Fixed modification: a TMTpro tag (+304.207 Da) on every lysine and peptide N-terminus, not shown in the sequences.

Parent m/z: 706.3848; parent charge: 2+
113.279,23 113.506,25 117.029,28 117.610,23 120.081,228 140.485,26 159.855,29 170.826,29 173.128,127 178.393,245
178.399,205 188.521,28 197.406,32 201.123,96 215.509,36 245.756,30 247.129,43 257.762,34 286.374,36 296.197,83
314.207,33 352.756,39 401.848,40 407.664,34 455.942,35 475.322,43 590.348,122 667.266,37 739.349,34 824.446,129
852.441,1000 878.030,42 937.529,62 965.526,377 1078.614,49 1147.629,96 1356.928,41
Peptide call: AVDDFLISLD (0.50); alternatively AVDDFLLSLD (0.50)
The I/L forms fit the peaks equally well.
Measured neutral mass: 1410.755 Da
Peak assignments (best match): 852.441 (b5) | 965.526 (b6) | 120.081 (imm. F) | 824.446 (a5) | 173.128 (internal IS-CO) | 590.348 (b3) | 201.123 (internal IS) | 1147.629 (b8-H2O) | 296.197 (internal LIS-H2O) | 937.529 (a6) | 1078.614 (b7) | 475.322 (b2) | 247.129 (y2) | 314.207 (internal LIS)

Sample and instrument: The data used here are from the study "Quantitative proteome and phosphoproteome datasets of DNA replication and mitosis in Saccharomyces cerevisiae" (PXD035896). Sample: Saccharomyces cerevisiae. Digestion: trypsin. Fragmentation used: HCD.